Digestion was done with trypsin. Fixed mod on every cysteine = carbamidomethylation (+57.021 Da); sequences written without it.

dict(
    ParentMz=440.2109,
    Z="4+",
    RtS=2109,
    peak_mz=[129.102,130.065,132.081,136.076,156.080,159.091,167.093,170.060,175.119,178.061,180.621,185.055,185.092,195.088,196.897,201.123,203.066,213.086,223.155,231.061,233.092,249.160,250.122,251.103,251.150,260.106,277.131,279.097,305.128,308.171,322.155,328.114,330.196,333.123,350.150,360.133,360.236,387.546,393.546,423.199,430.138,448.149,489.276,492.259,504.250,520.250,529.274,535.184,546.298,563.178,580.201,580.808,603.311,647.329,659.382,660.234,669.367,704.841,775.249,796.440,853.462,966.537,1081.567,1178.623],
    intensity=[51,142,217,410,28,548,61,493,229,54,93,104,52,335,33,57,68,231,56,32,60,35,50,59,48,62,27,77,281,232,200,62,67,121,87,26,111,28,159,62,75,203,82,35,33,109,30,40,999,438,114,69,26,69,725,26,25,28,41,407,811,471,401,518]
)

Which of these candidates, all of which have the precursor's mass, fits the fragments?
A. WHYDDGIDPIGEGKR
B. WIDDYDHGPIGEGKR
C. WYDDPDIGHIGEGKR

C, i.e. WYDDPDIGHIGEGKR.

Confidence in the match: firm
Fragment annotation: imm Y 136.076, imm W 159.091, GH-CO internal 167.093, y1 175.119, y3^2 180.621, DP-CO internal 185.092, GH internal 195.088, DD-CO internal 203.066, DP internal 213.086, HI-CO internal 223.155, DD internal 231.061, YD-CO internal 251.103, HI internal 251.150, YD internal 279.097, IGH internal 308.171, a2 322.155, DDP internal 328.114, y6^2 330.196, b2 350.150, y3 360.236, y11^3 393.546, DIGH internal 423.199, y4 489.276, PDIGH internal 520.250, y5-NH3 529.274, y5 546.298, b4 580.201, y11-H2O^2 580.808, y12^2 647.329, y6 659.382, y13^2 704.841, y7 796.440, y8 853.462, y9 966.537, y10 1081.567, y11 1178.623